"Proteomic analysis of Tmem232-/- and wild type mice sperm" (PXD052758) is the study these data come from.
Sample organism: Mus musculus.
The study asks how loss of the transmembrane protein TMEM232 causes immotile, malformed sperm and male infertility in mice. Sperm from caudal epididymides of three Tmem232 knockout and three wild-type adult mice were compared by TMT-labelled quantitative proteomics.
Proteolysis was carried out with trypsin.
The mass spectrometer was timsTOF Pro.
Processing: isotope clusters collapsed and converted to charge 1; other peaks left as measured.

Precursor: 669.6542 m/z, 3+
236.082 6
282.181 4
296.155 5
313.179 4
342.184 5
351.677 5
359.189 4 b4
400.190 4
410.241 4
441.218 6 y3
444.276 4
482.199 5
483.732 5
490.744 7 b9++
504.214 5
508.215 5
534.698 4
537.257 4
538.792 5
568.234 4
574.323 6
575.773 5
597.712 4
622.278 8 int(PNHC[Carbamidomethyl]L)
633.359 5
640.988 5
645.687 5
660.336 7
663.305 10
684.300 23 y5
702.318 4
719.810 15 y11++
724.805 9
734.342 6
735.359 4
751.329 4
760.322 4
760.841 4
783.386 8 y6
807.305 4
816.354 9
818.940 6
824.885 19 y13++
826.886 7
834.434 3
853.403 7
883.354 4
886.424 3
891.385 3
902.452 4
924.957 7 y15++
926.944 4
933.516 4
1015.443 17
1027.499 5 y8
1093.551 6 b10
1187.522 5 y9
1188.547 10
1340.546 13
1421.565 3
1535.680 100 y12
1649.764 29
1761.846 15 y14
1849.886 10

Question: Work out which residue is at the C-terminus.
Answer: R (arginine).

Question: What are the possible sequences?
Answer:
1) SASILPNHC[Carbamidomethyl]LMVQDHER (99%)

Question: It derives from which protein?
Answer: Spermatogenesis associated 31 subfamily E member 1 (Spata31e1, A0A1Y7VN40), residues 297 to 313.

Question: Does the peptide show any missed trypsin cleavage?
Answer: Missed cleavages: none.